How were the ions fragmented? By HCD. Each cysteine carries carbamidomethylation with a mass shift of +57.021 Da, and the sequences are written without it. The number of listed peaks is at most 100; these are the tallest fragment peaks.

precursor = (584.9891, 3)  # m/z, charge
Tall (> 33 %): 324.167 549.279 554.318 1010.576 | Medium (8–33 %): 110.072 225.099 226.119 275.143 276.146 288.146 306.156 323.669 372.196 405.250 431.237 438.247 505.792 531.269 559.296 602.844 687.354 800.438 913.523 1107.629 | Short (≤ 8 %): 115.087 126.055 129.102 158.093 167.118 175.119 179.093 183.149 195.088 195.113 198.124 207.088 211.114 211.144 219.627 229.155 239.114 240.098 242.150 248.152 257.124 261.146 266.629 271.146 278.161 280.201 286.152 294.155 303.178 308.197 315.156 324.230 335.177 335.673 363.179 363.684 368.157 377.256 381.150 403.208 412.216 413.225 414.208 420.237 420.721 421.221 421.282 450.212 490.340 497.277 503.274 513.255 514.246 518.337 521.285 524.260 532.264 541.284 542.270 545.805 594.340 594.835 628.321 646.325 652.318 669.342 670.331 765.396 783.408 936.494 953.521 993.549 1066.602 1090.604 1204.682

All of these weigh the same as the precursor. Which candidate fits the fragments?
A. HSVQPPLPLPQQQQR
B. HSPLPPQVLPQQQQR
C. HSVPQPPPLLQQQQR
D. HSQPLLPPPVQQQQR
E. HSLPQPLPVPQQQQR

Option C: HSVPQPPPLLQQQQR.

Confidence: 99%
Annotation:
175.119 y(1)
303.178 y(2)
431.237 y(3)
559.296 y(4)
687.354 y(5)
800.438 y(6)
913.523 y(7)
1010.576 y(8)
505.792 y(8)^2
1107.629 y(9)
554.318 y(9)^2
1204.682 y(10)
602.844 y(10)^2
225.099 b(2)
324.167 b(3)
421.221 b(4)
211.114 b(4)^2
549.279 b(5)
275.143 b(5)^2
323.669 b(6)^2
372.196 b(7)^2
420.721 b(8)^2
953.521 b(9)
1066.602 b(10)
158.093 y(1)-NH3
286.152 y(2)-NH3
413.225 y(3)-H2O
414.208 y(3)-NH3
541.284 y(4)-H2O
542.270 y(4)-NH3
670.331 y(5)-NH3
783.408 y(6)-NH3
993.549 y(8)-NH3
497.277 y(8)-NH3^2
1090.604 y(9)-NH3
545.805 y(9)-NH3^2
207.088 b(2)-H2O
306.156 b(3)-H2O
403.208 b(4)-H2O
531.269 b(5)-H2O
266.629 b(5)-NH3^2
628.321 b(6)-H2O
315.156 b(6)-NH3^2
363.684 b(7)-NH3^2
936.494 b(9)-NH3
521.285 a(5)
167.118 internal PP-CO
183.149 internal PL-CO
195.113 internal PP
198.124 internal PQ-CO
211.144 internal PL
226.119 internal PQ
242.150 internal LQ
257.124 internal QQ
308.197 internal PPL
324.230 internal PLL
405.250 internal PPPL
421.282 internal PPLL
518.337 internal PPPLL
110.072 Imm-H